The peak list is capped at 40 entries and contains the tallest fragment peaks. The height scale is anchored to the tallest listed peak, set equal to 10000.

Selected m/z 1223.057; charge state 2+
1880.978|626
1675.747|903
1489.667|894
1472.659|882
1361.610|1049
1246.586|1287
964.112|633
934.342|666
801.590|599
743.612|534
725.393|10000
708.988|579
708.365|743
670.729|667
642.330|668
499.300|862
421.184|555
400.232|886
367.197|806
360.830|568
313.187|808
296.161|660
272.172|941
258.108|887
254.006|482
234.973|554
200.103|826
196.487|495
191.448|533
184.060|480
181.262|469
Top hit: QAIAADAEWQDGWYDPEVQPR (very high)
Modifications: none | Elemental formula: C109H153N29O36 | Calculated mass: 2444.1033 Da | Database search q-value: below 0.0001 | Residues whose order the peaks leave open: Q1-A2, A4-E8, G12-D15, P16-E17, P20-R21
Fragment matches: 200.103: b_2, 258.108: internal-AAD, 272.172: y_2, 296.161: b_3-NH3, 313.187: b_3, 367.197: b_4-NH3, 400.232: y_3, 499.300: y_4, 708.365: y_6-NH3, 725.393: y_6, 1246.586: y_10, 1361.610: y_11, 1489.667: y_12, 1675.747: y_13

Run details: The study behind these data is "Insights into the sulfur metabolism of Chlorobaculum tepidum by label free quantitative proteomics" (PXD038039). Taxonomy: Chlorobaculum tepidum TLS. Label-free proteomics of the green sulfur bacterium Chlorobaculum tepidum at different metabolic states: sulfur production (10 h), start (20 h) and end (40 h) of sulfur consumption after incubation. Whole cell lysates and purified extracellular sulfur globules were analysed. The sample: material: whole cell lysate; time: 20 hours post incubation. For digestion, trypsin was used. Fragmented by HCD.